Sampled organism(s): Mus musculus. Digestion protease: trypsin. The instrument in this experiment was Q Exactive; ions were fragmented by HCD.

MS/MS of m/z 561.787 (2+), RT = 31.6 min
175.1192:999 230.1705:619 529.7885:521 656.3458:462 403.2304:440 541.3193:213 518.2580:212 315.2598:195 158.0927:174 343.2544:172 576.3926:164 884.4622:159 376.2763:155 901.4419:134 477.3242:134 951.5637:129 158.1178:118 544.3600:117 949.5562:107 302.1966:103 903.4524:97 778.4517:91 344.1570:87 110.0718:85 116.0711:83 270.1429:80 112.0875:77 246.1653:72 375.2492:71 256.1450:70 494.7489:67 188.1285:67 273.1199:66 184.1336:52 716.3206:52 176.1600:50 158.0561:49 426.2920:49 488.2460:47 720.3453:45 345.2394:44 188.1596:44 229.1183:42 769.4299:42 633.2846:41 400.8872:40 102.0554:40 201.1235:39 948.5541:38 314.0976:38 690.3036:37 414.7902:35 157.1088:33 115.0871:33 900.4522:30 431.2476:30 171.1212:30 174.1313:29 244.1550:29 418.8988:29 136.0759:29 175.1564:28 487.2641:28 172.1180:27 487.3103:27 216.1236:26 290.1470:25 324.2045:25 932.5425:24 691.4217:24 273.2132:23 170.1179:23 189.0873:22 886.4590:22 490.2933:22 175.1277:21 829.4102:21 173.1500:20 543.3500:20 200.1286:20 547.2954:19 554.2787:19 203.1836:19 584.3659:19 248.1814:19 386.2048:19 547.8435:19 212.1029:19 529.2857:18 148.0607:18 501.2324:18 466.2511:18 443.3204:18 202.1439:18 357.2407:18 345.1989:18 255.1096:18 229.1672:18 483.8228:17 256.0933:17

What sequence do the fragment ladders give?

The 2+ precursor ion, m/z 561.787, has neutral mass 1121.559 Da.

y series | from C-terminus | start H2O + H+ (19.018):
y1 175.1192: +156.1014 = R
y2 290.1470: +115.0278 = D
y3 403.2304: +113.0834 = L/I
y4 518.2580: +115.0276 = D
y5 633.2846: +115.0266 = D
Going from the last y ion to the whole peptide (MH+): 489.28 = possibly L/I + M(+15.99), or P + Y, after taking off the terminal +229.16

Starting from a proton (1.007), the b series reads from the N-terminus:
b1 343.2544: +342.2471 = L/I with the terminal +229.16
b2 490.2933: +147.0389 = M(+15.99)
b4 720.3453: +230.0520 = perhaps D + D
Gap between the last b ion and the whole peptide (MH+, less water): 384.21 = an unread stretch

For the matched peptide, [TMT6plex]-LM[Oxidation]DDLDR, the calculated mass is 1121.559 Da. The steps do not tell L from I, so the letters chosen there are not shown by the ladders.

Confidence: very strong
Fragment assignments:
175.12  y1
290.15  y2
403.23  y3
518.26  y4
633.28  y5
343.25  b1
490.29  b2
720.35  b4
157.11  y1-H2O
158.09  y1-NH3
273.12  y2-NH3
386.20  y3-NH3
501.23  y4-NH3
716.32  y6-CH4SO
426.29  b2-CH4SO
541.32  b3-CH4SO
656.35  b4-CH4SO
769.43  b5-CH4SO
884.46  b6-CH4SO
315.26  a1
529.79  precursor-CH4SO²⁺
112.09  imm R-NH3
230.17  intact tag